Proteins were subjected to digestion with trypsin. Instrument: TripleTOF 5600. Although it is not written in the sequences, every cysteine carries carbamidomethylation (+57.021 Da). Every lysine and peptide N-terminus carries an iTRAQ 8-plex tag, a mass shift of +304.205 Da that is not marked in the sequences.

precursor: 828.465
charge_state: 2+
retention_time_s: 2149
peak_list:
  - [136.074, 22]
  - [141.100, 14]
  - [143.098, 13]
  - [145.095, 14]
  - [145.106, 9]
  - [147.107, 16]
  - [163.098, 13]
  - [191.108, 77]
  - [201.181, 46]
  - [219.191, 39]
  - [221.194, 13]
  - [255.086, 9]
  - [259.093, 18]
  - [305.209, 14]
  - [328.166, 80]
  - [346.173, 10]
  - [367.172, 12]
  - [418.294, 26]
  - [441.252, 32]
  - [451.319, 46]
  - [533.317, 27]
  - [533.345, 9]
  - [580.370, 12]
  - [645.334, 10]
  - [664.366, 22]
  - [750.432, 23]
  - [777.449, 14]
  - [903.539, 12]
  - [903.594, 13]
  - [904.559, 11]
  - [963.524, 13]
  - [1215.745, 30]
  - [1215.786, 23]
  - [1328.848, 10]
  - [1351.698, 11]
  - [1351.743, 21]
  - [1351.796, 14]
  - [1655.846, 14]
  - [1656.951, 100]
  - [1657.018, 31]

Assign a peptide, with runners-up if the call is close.
IDMIEGLEK (99%)

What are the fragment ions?
m/z 451.319: y1
m/z 580.370: y2
m/z 418.294: b1
m/z 533.317: b2
m/z 664.366: b3
m/z 777.449: b4
m/z 963.524: b6